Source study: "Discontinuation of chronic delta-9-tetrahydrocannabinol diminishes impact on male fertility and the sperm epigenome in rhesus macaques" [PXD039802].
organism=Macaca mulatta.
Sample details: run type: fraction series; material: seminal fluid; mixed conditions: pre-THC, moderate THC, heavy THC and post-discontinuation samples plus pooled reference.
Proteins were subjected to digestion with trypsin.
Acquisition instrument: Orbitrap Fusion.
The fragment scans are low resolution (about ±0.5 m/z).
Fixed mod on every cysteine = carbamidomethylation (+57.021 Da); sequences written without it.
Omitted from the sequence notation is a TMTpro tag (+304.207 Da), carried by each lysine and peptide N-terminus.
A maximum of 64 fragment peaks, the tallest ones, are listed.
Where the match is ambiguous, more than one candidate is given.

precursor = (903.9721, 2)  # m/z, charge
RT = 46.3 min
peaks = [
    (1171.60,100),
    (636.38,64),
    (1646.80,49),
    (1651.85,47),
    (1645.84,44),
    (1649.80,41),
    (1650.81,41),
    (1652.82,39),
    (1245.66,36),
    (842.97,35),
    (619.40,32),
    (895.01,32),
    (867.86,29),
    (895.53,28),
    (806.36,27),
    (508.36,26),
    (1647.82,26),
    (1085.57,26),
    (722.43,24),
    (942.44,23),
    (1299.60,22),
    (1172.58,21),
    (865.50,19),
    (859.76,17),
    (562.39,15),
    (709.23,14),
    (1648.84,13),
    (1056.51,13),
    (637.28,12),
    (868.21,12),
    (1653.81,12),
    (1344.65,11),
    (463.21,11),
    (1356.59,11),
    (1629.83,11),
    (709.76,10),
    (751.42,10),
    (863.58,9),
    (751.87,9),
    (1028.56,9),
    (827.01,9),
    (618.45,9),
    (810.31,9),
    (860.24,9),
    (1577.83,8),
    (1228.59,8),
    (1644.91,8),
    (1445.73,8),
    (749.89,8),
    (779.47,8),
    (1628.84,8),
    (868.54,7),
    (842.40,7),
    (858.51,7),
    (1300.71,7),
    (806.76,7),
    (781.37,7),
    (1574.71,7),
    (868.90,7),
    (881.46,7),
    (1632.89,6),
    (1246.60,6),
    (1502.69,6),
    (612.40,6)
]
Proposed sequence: GTVCGYNDQGK - 99%
Modified residues: only the fixed ones
Calculated monoisotopic mass: 1805.9227 Da
Error: +3.8 ppm
Matched intensity: 47%
Bond coverage: 10 of 10
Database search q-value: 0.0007
Protein's organism: Macaca mulatta
Precursor neutral mass: 1805.930 Da
Order taken from the database: none
Annotated peaks: 508.36 (y2), 636.38 (y3), 751.42 (y4), 865.50 (y5), 1028.56 (y6), 1085.57 (y7), 1245.66 (y8), 1344.65 (y9), 1445.73 (y10), 463.21 (b2), 562.39 (b3), 722.43 (b4), 779.47 (b5), 942.44 (b6), 1056.51 (b7), 1171.60 (b8), 1299.60 (b9), 1356.59 (b10), 618.45 (y3-H2O), 619.40 (y3-NH3), 1228.59 (y8-NH3), 895.01 (precursor-H2O^2), 637.28 (y3 iso1), 1172.58 (b8 iso1), 1246.60 (y8 iso1), 1300.71 (b9 iso1)